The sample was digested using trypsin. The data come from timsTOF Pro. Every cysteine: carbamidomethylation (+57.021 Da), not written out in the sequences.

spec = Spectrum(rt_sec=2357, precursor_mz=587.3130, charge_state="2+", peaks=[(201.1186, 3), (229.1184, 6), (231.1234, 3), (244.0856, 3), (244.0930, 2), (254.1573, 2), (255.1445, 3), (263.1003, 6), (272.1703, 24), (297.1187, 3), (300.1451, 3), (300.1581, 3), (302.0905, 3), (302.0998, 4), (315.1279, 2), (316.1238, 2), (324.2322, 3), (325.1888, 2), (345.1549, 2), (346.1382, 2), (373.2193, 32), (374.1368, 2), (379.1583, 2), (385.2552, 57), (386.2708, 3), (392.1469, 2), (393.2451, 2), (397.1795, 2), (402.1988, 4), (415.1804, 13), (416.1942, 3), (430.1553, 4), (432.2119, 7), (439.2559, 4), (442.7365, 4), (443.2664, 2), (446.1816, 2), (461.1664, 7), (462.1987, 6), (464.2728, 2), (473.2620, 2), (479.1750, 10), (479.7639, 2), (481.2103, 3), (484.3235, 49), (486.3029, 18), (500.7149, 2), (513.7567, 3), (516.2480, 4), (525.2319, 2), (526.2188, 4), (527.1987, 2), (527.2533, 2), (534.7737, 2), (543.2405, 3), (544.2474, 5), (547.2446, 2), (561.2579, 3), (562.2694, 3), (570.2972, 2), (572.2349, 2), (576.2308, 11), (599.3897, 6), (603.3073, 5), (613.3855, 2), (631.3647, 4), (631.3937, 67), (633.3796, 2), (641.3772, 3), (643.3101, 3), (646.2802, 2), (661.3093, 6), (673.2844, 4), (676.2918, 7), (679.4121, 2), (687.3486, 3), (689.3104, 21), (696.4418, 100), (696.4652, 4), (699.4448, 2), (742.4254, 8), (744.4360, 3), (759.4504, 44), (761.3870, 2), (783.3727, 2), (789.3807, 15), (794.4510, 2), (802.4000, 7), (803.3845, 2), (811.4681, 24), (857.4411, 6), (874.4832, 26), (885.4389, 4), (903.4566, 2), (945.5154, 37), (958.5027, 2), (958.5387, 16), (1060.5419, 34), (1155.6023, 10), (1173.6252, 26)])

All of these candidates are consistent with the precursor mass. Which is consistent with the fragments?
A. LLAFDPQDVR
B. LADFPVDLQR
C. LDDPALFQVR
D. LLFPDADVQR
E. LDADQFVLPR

The answer is E, LDADQFVLPR. Matched b and y fragment ions: 1 for A, 3 for B, 4 for C, 1 for D and 14 for E.

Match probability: 0.99
Assignments: {"b2": 229.1184, "int. DQ": 244.0930, "y2-NH3": 255.1445, "y2": 272.1703, "b3": 300.1581, "int. DAD": 302.0998, "int. ADQ": 315.1279, "y3": 385.2552, "b4": 415.1804, "int. DADQ": 430.1553, "int. ADQF": 462.1987, "y8^2": 473.2620, "y4": 484.3235, "b5-H2O": 525.2319, "b5-NH3": 526.2188, "b5": 543.2405, "y5": 631.3937, "b6-NH3": 673.2844, "y6-NH3": 742.4254, "y6": 759.4504, "a7": 761.3870, "b7": 789.3807, "y7": 874.4832, "b8-NH3": 885.4389, "y8": 945.5154, "y9": 1060.5419, "precursor": 1173.6252}
Further peaks fit a co-eluting peptide: SEFDPLLPTR [z=2] - y3 373.2193, b4 479.1750, y4 486.3029, b5 576.2308, y5 599.3897, b6 689.3104, y6 696.4418, b7 802.4000, y7 811.4681, y8 958.5387